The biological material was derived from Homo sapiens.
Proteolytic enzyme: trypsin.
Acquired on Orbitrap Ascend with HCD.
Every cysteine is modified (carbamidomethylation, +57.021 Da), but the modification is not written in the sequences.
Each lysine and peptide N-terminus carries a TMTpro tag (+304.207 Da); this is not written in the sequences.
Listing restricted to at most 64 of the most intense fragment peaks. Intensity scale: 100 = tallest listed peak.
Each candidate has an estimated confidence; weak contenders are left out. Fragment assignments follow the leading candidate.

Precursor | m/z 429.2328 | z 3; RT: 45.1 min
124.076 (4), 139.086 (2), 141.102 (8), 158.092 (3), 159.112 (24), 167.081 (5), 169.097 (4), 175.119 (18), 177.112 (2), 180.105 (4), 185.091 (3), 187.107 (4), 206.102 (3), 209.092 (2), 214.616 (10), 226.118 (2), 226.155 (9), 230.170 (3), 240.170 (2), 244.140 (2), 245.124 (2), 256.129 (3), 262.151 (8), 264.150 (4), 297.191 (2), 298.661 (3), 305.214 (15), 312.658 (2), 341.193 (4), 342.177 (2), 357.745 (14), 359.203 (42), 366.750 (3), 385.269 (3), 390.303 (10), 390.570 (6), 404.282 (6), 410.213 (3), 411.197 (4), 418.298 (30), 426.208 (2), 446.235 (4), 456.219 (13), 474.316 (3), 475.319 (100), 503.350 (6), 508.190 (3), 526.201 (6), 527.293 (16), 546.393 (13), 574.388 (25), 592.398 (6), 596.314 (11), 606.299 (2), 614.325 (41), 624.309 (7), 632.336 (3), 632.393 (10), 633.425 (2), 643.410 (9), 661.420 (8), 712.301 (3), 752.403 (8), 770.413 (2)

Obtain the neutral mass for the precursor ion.
Subtract 1.00728 from the m/z and multiply the result by 3: 1284.677 Da.

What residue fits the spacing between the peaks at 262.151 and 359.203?
For a gap of 97.052, the match is proline (P), with residue mass 97.053.

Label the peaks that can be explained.
175.119 (y1) | 262.151 (y2) | 359.203 (y3) | 180.105 (y3++) | 526.201 (y4) | 712.301 (y6) | 418.298 (b1) | 475.319 (b2) | 574.388 (b3) | 661.420 (b4) | 158.092 (y1-NH3) | 244.140 (y2-H2O) | 245.124 (y2-NH3) | 341.193 (y3-H2O) | 342.177 (y3-NH3) | 508.190 (y4-H2O) | 214.616 (y4-H3PO4++) | 527.293 (y5-H3PO4) | 264.150 (y5-H3PO4++) | 614.325 (y6-H3PO4) | 770.413 (y8-H3PO4) | 643.410 (b4-H2O) | 390.303 (a1) | 546.393 (a3) | 633.425 (a4) | 159.112 (VS-CO internal) | 167.081 (PS-H2O internal) | 169.097 (VS-H2O internal) | 185.091 (PS internal) | 187.107 (VS internal) | 305.214 (tag ion)

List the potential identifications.
LGVSVS[Phospho]PSR [firm, 99%]

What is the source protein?
Zinc finger CCCH domain-containing protein 18 (ZC3H18, Q86VM9), residues 529 to 537.

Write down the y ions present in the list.
y1, y2, y3, y4 and y6.

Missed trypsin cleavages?
Count: 0.